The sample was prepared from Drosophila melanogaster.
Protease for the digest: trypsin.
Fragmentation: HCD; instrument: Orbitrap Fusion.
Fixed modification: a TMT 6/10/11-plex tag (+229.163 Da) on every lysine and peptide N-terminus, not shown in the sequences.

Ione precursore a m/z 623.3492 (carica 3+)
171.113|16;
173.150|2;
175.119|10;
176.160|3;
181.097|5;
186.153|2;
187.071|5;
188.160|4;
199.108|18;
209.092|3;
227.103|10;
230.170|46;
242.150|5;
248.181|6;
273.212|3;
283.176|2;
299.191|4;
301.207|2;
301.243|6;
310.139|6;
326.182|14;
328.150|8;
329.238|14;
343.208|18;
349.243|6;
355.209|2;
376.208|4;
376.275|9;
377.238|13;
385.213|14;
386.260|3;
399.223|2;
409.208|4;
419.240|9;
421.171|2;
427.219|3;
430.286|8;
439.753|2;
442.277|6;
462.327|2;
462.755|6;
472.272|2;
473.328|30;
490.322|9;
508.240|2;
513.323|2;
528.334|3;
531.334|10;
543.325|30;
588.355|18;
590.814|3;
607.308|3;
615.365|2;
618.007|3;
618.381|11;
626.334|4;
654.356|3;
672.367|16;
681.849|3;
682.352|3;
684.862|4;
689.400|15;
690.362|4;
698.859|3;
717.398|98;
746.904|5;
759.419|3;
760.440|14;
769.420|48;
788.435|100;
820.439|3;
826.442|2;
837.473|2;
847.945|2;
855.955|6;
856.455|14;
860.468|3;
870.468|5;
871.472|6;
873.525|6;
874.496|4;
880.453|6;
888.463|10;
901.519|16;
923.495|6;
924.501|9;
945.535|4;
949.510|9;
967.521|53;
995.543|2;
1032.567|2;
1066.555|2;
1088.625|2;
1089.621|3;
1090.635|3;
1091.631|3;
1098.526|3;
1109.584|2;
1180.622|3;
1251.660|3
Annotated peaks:
175.12  y1 +R
343.21  y3 +PA
442.28  y4 +V
543.33  y5 +T
672.37  y6 +E
769.42  y7 +P
385.21  y7^2
870.47  y8 +T
967.52  y9 +P
329.24  b1 +V
430.29  b2 +T
531.33  b3 +T
588.36  b4 +G
717.40  b5 +E
788.44  b6 +A
901.52  b7 +I
326.18  y3-17
654.36  y6-18
376.21  y7-18^2
949.51  y9-18
513.32  b3-18
301.24  a1
689.40  a5
760.44  a6
873.53  a7
171.11  internal PT-28
181.10  internal PT-18
187.07  internal GE
199.11  internal PT
209.09  internal PE-18
227.10  internal PE
310.14  internal TPE-18
328.15  internal TPE
427.22  internal PETV
230.17  cleaved tag
871.47  y8 M+1
Best match: VTTGEAIPTPETVPAR
Estimated confidence: near certain
Chemical formula: C79[13C]4H139N20[15N]O27
Error: +0.2 ppm
Protein match: Endosulfine, isoform A (endos, Q9VUB8)
Order not shown by the fragments: P14-A15